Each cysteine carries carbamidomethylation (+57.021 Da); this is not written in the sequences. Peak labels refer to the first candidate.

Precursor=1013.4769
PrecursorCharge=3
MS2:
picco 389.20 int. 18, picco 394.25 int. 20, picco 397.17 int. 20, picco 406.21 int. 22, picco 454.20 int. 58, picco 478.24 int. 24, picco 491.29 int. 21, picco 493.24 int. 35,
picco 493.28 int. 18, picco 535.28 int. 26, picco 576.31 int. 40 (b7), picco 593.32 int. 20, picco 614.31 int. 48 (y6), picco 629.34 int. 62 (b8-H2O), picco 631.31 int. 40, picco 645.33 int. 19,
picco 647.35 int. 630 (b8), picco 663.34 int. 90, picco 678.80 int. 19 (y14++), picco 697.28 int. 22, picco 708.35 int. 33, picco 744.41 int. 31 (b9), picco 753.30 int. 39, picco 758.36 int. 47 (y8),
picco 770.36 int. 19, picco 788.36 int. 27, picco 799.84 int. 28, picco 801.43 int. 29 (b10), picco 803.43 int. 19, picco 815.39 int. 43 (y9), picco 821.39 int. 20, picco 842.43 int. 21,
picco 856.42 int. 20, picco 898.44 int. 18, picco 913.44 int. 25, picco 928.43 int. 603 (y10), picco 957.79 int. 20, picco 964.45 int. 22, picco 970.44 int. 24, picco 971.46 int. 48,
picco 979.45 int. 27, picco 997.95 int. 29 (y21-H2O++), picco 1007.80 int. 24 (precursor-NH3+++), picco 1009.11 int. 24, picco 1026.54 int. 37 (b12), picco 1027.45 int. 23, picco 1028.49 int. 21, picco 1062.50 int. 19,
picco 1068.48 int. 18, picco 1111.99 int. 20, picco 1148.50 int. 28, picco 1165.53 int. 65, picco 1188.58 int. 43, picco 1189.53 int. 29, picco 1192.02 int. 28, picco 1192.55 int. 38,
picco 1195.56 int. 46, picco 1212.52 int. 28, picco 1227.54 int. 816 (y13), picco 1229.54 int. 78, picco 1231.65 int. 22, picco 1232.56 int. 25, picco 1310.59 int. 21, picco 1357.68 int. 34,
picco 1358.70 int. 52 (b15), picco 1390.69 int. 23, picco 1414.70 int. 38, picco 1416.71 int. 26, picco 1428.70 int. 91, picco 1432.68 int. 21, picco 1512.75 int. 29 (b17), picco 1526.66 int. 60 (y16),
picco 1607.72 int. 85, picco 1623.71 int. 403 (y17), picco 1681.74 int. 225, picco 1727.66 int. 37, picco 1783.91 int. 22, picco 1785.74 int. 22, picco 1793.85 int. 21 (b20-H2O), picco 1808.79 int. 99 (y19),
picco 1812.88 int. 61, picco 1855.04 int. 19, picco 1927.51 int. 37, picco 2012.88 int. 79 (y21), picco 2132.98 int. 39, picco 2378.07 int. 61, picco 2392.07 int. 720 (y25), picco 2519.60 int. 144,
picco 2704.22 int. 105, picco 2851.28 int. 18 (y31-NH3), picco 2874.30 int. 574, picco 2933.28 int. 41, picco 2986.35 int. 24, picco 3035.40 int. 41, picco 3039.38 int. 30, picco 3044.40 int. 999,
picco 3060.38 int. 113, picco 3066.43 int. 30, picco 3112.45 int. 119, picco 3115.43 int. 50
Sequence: GLPGPPGAPGPQGFQGPP[Oxidation]GEP[Oxidation]GEP[Oxidation]GGSGPMGPR
Posterior probability: 40%
Could also be: other [60%]

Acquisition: The sample analysed here came from Mus musculus. Experimental condition: material: sperm from caudal epididymis; time: 8 weeks old; multiplexed genotypes: Tmem232 knockout and wild type. Peptides were generated by digestion with trypsin. Mass spectrometer used: timsTOF Pro. These are deconvoluted peaks, so an ion of higher charge, the precursor included, can appear at its 1+ m/z.